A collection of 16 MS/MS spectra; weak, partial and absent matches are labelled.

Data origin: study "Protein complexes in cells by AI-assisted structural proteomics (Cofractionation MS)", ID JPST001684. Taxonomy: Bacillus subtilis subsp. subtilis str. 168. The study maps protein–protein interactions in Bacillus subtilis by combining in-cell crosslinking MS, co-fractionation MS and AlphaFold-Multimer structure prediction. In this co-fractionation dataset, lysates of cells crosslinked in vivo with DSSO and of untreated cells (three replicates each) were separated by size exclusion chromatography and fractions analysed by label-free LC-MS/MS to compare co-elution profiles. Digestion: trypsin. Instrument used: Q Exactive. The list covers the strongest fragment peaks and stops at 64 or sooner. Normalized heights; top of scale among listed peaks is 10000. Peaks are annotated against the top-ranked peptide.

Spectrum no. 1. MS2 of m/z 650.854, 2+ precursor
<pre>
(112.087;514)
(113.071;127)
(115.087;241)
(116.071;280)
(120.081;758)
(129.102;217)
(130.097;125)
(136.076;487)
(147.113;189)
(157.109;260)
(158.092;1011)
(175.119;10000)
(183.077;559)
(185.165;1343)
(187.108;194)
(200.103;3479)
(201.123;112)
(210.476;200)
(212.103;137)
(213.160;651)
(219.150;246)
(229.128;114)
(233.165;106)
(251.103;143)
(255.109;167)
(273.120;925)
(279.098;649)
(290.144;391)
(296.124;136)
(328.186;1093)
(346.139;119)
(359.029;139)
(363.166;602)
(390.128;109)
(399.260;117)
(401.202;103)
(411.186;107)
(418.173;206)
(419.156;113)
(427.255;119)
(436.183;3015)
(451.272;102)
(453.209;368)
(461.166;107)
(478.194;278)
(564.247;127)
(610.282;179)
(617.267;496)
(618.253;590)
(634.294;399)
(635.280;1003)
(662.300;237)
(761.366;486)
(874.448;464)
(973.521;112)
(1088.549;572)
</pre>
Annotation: y1 147.11 | y5 662.30 | y6 761.37 | y7 874.45 | y8 973.52 | y9 1088.55 | b2 213.16 | b3 328.19 | b4 427.26 | y1-H2O 129.10 | y3-H2O 401.20 | a2 185.17 | a4 399.26
Putative peptide: VLDVIVNEEE[Methyl]K, probability 20%; or VLDVIVNEE[Methyl]EK, probability 20%; or another sequence or form, probability 60%
The peaks do not settle the modification site.

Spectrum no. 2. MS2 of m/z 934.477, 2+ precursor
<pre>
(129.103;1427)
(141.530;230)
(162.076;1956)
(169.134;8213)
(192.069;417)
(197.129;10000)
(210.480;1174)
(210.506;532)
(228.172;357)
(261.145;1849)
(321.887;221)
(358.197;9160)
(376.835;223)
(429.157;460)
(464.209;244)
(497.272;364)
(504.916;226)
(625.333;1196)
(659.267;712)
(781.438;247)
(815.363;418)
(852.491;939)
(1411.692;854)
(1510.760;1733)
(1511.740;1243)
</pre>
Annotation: y1 162.08 | y2 261.15 | y3 358.20 | b2 228.17 | b8 852.49 | b13 1411.69 | b14 1510.76 | int. PVSNV 497.27 | int. PVSNVQ 625.33 | int. PTDDMV 659.27
Putative peptide: VKPVSNVQPTDDMVPVE[Methyl], probability 40%; or another sequence or form, probability 60%

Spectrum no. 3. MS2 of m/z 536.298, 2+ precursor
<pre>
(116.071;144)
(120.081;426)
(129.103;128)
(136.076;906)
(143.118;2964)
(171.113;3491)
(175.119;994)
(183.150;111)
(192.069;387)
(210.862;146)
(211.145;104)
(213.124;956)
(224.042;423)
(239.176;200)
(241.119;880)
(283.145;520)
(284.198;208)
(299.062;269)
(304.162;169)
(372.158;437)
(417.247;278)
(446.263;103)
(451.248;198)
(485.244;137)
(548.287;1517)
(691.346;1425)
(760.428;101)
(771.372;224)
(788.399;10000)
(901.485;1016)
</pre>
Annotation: y1 175.12 | y2 304.16 | y3 417.25 | y4 548.29 | y5 691.35 | y6 788.40 | y7 901.49 | y7++ 451.25 | b2 171.11 | b3 284.20 | y6-NH3 771.37 | a2 143.12 | int. LP-CO 183.15 | int. LP 211.15 | int. PE[Methyl]-CO 213.12 | int. PE[Methyl] 241.12 | int. PE[Methyl]M 372.16 | int. LPE[Methyl]M 485.24
Putative peptide: AVLPE[Methyl]MIER, probability 90%

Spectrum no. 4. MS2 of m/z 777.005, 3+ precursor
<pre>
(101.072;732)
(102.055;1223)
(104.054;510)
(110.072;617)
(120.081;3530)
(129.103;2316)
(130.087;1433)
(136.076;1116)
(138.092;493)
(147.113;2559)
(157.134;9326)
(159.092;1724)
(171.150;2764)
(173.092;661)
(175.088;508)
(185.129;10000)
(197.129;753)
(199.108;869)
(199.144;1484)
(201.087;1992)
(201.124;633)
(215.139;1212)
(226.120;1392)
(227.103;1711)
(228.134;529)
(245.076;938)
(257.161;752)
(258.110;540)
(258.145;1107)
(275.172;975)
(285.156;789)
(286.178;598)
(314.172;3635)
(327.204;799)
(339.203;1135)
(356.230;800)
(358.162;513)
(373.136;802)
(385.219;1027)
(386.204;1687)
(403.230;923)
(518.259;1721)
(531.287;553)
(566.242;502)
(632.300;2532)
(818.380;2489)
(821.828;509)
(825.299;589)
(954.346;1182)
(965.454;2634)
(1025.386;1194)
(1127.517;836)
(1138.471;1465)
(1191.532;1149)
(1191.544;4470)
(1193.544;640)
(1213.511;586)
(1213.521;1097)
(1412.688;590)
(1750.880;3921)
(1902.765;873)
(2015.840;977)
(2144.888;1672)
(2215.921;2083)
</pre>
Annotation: y1 147.11 | y2 275.17 | y2++ 138.09 | y3 403.23 | y4 518.26 | y5 632.30 | y6 818.38 | y7 965.45 | y9 1191.54 | y15 1902.77 | y16 2015.84 | y17 2144.89 | y18 2215.92 | b2 185.13 | b3 314.17 | b10 1138.47 | y1-H2O 129.10 | y1-NH3 130.09 | y2-H2O 257.16 | y2-NH3 258.15 | y3-H2O 385.22 | y3-NH3 386.20 | a2 157.13 | a3 286.18 | int. AE-CO 173.09 | int. PE-CO 199.11 | int. AE 201.09 | int. PE 227.10 | int. ELD 358.16 | imm Q 101.07 | imm E 102.06 | imm M 104.05 | imm F 120.08 | imm W 159.09
Putative peptide: IAELDEQMADPEFWNDQQK, carrying a sodium ion in place of a proton (+21.982 Da) at an undetermined site, probability 90%

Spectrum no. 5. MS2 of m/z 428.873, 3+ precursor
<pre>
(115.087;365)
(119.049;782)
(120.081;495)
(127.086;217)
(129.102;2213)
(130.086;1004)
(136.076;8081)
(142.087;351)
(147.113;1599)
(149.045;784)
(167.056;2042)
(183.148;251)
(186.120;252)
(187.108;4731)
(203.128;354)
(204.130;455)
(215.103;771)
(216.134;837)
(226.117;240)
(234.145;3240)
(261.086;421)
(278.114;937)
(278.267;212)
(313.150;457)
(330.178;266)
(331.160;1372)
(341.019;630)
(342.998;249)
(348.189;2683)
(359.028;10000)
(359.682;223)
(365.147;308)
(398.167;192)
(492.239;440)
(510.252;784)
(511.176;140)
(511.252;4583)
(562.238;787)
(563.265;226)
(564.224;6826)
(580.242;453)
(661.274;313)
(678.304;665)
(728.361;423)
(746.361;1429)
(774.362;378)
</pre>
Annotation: y1 147.11 | y2 234.15 | y3 348.19 | y4 511.25 | b2 215.10 | b5 564.22 | b6 661.27 | b7 774.36 | y1-H2O 129.10 | y1-NH3 130.09 | y2-H2O 216.13 | y3-H2O 330.18 | y3-NH3 331.16 | a2 187.11 | int. YN 278.11 | int. YNS 365.15 | imm Y 136.08
Putative peptide: DVLPDPIYNSK plus an aluminium ion in place of three protons (+23.958 Da), site not determined, probability 90%

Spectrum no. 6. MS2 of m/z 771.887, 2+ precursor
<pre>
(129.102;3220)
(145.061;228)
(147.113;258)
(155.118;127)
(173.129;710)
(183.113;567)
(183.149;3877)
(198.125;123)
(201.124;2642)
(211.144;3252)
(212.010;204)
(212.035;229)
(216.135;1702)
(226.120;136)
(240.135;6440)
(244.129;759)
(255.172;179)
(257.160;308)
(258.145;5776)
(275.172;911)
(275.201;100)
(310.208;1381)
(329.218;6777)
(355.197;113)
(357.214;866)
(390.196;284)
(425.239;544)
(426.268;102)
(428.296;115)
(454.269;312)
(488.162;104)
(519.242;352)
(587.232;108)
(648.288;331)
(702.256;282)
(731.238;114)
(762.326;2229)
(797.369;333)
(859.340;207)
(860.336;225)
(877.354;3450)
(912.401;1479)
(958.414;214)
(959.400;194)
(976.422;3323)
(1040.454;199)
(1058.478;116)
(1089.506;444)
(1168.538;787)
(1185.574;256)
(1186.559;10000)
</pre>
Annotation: y1 147.11 | y2 275.17 | y3 390.20 | y4 519.24 | y5 648.29 | y6 762.33 | y7 877.35 | y8 976.42 | y9 1089.51 | y10 1186.56 | b2 201.12 | b3 258.15 | b4 357.21 | b5 454.27 | y1-H2O 129.10 | y2-H2O 257.16 | y7-H2O 859.34 | y8-H2O 958.41 | y8-NH3 959.40 | b2-H2O 183.11 | b3-H2O 240.14 | a2 173.13 | a4 329.22 | a5 426.27 | int. SG 145.06 | int. PI-CO 183.15 | int. PI 211.14 | int. SGV-H2O 226.12 | int. SGV 244.13 | int. PIVN[Deamidated] 425.24 | int. N[Deamidated]NEE 488.16 | y7-H2O M+1 860.34
Putative peptide: ISGVPIVN[Deamidated]NEEDQK, probability 95%

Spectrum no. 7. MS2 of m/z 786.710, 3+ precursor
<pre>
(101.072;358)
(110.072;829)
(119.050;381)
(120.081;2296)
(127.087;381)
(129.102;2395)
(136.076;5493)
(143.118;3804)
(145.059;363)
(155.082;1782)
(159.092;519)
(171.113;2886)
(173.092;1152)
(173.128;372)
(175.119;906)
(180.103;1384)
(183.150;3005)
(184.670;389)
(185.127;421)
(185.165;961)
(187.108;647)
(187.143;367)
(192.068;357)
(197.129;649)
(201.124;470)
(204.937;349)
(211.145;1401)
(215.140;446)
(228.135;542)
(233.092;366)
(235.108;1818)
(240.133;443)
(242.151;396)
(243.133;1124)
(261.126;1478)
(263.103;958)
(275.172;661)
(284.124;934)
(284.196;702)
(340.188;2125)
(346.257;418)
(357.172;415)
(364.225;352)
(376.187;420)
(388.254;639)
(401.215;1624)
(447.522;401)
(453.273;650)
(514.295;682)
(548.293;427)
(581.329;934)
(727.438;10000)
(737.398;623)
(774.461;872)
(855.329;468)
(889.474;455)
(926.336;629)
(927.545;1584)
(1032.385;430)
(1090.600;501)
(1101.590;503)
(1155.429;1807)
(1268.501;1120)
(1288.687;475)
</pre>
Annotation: y2 275.17 | y3 388.25 | y6 727.44 | y6++ 364.23 | y8 927.55 | y9 1090.60 | b2 171.11 | b3 284.20 | b7 855.33 | b8 926.34 | b10 1155.43 | b11 1268.50 | y1-H2O 129.10 | a2 143.12 | int. SI-CO 173.13 | int. IP-CO 183.15 | int. SI 201.12 | int. IP 211.15 | int. LE-CO 215.14 | int. NL 228.14 | int. LQ 242.15 | int. LE 243.13 | int. PLE 340.19 | int. IPLE 453.27 | int. PLELQ 581.33 | imm Q 101.07 | imm Y 136.08
Putative peptide: AVIEC[Propionamide]EDADNLYSIPLELQK + an aluminium ion in place of three protons (+23.958 Da) (site open), probability 40%; or another sequence or form, probability 60%

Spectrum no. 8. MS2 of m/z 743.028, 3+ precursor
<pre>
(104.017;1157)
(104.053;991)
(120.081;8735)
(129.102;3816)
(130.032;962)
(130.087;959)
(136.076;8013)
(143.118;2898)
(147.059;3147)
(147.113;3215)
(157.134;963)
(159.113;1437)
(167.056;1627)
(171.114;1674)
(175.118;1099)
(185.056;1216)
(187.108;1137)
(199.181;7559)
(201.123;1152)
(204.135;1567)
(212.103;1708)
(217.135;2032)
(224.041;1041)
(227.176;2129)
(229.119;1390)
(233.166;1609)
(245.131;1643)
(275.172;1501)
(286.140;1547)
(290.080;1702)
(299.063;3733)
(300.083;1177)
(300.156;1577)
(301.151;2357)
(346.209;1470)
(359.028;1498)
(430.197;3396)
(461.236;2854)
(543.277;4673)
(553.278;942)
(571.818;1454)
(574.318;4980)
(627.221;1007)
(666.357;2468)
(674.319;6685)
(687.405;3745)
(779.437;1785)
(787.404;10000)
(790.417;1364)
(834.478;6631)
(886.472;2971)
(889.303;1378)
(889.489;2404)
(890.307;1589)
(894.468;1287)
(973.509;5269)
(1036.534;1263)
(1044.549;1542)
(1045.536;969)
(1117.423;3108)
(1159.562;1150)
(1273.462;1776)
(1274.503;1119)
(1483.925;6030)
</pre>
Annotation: y1 147.11 | y2 204.14 | y3 301.15 | y4 430.20 | y5 543.28 | y6 674.32 | y7 787.40 | y8 886.47 | y9 973.51 | y10 1044.55 | y11 1159.56 | b2 227.18 | b8 666.36 | b9 779.44 | b10 894.47 | y1-H2O 129.10 | y1-NH3 130.09 | y2-NH3 187.11 | a2 199.18 | int. GGP 212.10 | imm M 104.05
Putative peptide: LLGGGGPNIDC[+71.0371]DASVLMLEN[-17.0265]GK, probability 40%; or another sequence or form, probability 60%

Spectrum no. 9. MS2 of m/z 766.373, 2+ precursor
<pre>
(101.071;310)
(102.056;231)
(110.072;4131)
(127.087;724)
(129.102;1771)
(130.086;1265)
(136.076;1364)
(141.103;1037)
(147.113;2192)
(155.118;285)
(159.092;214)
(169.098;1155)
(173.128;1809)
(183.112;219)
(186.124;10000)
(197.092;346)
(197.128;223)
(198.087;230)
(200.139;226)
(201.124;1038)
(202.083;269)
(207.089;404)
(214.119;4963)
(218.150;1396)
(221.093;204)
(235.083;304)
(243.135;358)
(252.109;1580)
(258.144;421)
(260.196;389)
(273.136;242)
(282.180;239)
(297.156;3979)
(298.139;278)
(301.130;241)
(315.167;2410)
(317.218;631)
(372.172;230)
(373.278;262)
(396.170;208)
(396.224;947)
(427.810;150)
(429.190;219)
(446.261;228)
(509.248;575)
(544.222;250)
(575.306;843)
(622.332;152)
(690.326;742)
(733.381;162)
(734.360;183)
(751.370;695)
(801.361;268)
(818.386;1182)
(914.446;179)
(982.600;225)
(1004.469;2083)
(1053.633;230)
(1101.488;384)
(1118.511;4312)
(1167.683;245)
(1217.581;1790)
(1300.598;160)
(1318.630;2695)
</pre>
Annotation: none
Putative peptide: no confident match

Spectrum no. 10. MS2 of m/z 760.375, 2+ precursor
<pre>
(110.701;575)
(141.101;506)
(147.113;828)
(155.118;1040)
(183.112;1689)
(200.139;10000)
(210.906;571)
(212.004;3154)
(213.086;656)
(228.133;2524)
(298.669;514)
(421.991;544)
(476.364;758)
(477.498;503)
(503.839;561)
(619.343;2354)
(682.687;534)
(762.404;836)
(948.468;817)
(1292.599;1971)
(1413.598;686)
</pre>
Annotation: y1 147.11 | y5 619.34 | y6 762.40 | y7 948.47 | y11 1292.60 | b2 228.13 | a2 200.14 | int. PD 213.09
Putative peptide: NISGAEWE[Methyl]PDFLK, probability 40%; or another sequence or form, probability 60%

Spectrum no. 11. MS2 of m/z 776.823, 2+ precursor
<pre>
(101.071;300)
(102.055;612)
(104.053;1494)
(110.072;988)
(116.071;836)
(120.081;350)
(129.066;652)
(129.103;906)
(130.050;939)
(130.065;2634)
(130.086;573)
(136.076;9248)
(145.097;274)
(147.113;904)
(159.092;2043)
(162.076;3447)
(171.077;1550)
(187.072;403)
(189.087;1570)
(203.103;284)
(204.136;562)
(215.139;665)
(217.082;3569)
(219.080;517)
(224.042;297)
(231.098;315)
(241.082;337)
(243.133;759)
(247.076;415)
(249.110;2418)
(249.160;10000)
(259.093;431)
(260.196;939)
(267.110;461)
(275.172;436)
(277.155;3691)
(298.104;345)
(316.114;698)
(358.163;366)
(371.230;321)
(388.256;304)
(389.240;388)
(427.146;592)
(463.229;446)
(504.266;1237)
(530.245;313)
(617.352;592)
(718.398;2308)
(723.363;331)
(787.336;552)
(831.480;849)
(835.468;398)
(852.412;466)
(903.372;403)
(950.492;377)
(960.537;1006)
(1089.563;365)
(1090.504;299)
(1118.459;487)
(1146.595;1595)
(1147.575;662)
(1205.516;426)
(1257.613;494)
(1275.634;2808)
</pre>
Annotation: y1 162.08 | y2 249.11 | y6 787.34 | y9 1090.50 | y10 1205.52 | b2 217.08 | b8 903.37 | b10 1118.46 | y2-H2O 231.10 | a2 189.09 | imm M 104.05 | imm H 110.07 | imm F 120.08 | imm W 159.09
Putative peptide: TDMDGVFHTNWSE[Methyl], probability 90%

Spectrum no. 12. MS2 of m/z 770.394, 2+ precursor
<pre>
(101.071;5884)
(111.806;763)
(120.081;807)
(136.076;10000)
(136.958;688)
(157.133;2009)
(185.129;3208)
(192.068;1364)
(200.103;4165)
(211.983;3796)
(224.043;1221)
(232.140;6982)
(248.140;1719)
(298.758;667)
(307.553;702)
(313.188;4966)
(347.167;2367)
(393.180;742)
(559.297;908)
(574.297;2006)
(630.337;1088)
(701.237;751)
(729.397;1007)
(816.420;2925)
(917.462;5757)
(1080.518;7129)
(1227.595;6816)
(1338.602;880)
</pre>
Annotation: none
Putative peptide: no confident match

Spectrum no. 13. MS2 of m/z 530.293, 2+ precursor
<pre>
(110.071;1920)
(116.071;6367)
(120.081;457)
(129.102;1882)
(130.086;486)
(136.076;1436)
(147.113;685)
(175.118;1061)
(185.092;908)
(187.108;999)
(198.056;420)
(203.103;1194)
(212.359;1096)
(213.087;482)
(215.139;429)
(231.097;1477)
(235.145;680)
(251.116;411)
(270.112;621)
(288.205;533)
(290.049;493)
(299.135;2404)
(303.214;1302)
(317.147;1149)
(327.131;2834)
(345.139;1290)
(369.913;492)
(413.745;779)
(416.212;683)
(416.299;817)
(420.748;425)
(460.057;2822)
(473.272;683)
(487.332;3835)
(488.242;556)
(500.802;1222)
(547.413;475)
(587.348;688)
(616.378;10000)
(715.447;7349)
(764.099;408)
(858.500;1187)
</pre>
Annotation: y1 147.11 | y2 303.21 | y3 416.30 | y4 487.33 | y5 616.38 | y6 715.45 | y7 858.50 | y8++ 473.27 | b4 345.14 | y1-H2O 129.10 | y1-NH3 130.09 | y7-H2O++ 420.75 | b4-H2O 327.13 | a4 317.15 | int. SE[Methyl]-CO 203.10 | int. SE[Methyl]-H2O 213.09 | int. SE[Methyl] 231.10
Putative peptide: GGSE[Methyl]VEALRK, probability 90%

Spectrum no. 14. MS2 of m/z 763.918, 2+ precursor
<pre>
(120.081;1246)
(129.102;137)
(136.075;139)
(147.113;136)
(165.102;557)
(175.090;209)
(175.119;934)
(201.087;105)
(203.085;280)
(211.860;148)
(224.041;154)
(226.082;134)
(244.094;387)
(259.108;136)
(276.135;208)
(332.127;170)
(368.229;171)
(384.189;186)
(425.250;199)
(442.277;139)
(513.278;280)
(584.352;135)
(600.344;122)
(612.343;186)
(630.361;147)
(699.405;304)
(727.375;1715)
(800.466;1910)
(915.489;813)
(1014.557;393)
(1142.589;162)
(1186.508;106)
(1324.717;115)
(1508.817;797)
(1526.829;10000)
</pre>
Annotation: y1 175.12 | y4 442.28 | y6 600.34 | y8 800.47 | y9 915.49 | y10 1014.56 | y13++ 699.41 | b2 244.09 | b4 513.28 | b5 612.34 | b6 727.38 | b11 1142.59 | y3-NH3 368.23 | y4-NH3 425.25 | b2-H2O 226.08 | a5 584.35 | prec 1526.83
Putative peptide: ENIRVN[Deamidated]SISAGPIR, probability 99%

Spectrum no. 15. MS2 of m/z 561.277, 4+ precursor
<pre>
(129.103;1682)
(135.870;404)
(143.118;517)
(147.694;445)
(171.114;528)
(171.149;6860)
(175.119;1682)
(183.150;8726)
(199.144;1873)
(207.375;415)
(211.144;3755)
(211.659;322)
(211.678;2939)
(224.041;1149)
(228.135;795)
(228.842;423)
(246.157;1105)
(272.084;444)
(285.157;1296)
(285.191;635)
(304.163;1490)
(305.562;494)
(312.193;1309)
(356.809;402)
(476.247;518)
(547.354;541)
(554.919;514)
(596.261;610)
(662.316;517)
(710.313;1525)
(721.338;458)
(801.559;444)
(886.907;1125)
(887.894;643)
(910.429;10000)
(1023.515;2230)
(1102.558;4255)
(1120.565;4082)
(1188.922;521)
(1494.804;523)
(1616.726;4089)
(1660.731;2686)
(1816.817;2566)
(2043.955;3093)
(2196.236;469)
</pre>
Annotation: y1 175.12 | y2 246.16 | y4 476.25 | y6 721.34 | y14 1660.73 | y16 1816.82 | y19 2043.96 | b2 199.14 | a2 171.15 | int. VAG 228.14 | int. AGVG 285.16
Putative peptide: VVAGVGVPQITAIYDC[Propionamide]ATEAR with a calcium ion in place of two protons (+37.947 Da); the site is not settled, probability 40%; or another sequence or form, probability 60%

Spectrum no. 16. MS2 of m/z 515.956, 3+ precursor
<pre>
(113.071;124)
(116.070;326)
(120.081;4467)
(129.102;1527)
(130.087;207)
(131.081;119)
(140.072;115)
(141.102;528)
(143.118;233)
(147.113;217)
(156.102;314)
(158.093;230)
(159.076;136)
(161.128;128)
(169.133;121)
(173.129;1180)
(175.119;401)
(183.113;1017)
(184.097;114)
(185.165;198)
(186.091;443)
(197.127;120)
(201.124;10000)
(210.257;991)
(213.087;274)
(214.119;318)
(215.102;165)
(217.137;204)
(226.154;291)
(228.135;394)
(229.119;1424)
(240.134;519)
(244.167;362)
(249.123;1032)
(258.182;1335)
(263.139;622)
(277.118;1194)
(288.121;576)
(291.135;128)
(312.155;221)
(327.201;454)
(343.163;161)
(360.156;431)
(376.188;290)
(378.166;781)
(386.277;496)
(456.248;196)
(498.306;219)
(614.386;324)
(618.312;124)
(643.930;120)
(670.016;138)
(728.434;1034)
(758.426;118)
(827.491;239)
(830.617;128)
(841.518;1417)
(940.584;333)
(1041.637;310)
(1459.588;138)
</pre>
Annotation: y1 147.11 | y2 244.17 | y3 386.28 | y5 614.39 | y6 728.43 | y7 841.52 | y8 940.58 | y9 1041.64 | b2 229.12 | b3 376.19 | y1-H2O 129.10 | y1-NH3 130.09 | y2-H2O 226.15 | a2 201.12 | int. NV 214.12 | int. LN 228.14 | int. FE-CO 249.12 | int. FE 277.12 | int. NVE 343.16 | int. FET-H2O 360.16 | int. FET 378.17 | int. LNVE 456.25 | imm F 120.08
Putative peptide: DLFETVLNVEK[Methyl]PK, probability 65%; or DLFETVLNVE[Methyl]KPK, probability 20%
The peaks do not settle the modification site.